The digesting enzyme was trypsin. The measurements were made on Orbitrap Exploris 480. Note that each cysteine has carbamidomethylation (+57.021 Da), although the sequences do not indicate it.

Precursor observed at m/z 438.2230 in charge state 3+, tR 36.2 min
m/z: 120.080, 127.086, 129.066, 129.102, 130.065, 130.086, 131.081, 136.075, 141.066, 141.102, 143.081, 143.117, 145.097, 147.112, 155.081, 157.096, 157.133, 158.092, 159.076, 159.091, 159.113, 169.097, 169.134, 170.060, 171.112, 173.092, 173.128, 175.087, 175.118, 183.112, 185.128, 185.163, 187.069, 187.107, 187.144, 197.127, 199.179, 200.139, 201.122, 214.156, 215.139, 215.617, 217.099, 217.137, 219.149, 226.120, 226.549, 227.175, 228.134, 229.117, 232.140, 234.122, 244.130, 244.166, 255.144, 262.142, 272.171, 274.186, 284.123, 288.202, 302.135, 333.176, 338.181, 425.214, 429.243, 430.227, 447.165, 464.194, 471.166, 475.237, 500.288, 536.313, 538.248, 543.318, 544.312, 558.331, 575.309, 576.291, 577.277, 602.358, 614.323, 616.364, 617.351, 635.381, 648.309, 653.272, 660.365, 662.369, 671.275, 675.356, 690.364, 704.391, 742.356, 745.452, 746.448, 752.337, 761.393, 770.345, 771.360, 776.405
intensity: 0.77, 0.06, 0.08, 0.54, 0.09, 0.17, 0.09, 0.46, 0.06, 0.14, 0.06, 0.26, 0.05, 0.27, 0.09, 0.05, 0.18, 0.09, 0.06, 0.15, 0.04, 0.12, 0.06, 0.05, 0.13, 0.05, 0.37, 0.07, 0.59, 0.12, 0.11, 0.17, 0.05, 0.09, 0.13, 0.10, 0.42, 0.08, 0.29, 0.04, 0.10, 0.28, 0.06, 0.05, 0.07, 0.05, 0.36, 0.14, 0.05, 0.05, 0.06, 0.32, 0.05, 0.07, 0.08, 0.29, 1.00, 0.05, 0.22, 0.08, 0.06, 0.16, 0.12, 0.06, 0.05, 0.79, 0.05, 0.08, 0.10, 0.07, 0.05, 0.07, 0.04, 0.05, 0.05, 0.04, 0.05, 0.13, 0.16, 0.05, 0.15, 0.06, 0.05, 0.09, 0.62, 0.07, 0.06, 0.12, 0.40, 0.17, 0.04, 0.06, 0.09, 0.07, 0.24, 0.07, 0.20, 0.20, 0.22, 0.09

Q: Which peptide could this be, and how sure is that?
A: SLHSMDVLPADK (99%)

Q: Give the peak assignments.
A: 129.102 y1-H2O, 130.086 y1-NH3, 147.112 y1, 173.128 a2, 183.112 b2-H2O, 201.122 b2, 215.617 y4^2, 244.130 y2-H2O, 262.142 y2, 284.123 int(PAD), 333.176 y3, 338.181 b3, 425.214 b4, 430.227 y4, 471.166 int(HSMD), 538.248 b5-H2O, 543.318 y5, 653.272 b6-H2O, 671.275 b6, 742.356 a7, 752.337 b7-H2O, 770.345 b7

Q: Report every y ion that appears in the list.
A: y1, y2, y3, y4 and y5.